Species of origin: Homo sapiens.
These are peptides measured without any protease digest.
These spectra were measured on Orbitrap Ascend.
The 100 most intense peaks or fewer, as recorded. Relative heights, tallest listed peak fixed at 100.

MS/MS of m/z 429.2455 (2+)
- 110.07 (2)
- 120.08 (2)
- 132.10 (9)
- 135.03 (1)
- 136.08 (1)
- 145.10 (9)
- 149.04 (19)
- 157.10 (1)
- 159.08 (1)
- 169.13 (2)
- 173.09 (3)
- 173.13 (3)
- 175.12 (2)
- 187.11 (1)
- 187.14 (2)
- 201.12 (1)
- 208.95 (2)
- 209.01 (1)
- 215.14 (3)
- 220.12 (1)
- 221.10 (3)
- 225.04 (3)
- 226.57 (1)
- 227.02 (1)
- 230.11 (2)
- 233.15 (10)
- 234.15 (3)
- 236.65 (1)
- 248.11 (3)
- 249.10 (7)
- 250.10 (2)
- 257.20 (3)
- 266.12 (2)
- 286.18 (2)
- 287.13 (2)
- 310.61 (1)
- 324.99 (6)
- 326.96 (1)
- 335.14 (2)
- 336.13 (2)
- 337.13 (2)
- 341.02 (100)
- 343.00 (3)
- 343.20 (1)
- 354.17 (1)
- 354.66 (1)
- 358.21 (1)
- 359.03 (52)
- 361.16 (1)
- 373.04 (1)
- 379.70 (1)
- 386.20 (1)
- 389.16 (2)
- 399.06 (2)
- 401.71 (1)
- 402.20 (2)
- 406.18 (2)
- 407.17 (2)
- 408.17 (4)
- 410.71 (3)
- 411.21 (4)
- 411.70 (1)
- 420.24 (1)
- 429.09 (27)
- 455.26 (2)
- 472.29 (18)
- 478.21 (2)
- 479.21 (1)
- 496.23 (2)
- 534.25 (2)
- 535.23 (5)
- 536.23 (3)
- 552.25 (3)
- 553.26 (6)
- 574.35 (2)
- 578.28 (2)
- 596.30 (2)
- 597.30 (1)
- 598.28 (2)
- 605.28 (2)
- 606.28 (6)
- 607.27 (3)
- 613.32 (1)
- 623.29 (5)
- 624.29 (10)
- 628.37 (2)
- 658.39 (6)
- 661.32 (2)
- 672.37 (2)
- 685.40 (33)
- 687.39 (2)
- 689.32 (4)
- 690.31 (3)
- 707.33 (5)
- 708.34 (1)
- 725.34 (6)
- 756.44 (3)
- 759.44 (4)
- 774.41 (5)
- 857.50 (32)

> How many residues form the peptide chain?
The peptide is 9 residues long.

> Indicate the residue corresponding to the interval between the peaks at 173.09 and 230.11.
The gap equals 57.02 and corresponds to glycine (G), which has a residue mass of 57.02.

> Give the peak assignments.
{"145.10": "a2", "173.09": "b2", "175.12": "y1", "230.11": "b3", "236.65": "y4 2+", "287.13": "b4", "358.21": "y3-NH3", "386.20": "b5", "420.24": "precursor-H2O 2+", "455.26": "y4-NH3", "472.29": "y4", "628.37": "y6", "685.40": "y7", "756.44": "y8"}

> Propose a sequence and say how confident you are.
TAGGVPVTR
Match confidence: 0.99
Other contenders: -

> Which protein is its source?
Collagen alpha-1(VII) chain (COL7A1, Q02388), residues 218 to 226.

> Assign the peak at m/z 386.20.
The ion observed at m/z 386.20 is b5. It represents the first 5 residues (TAGGV), charge 1+.

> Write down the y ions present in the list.
y1, y4, y6, y7 and y8.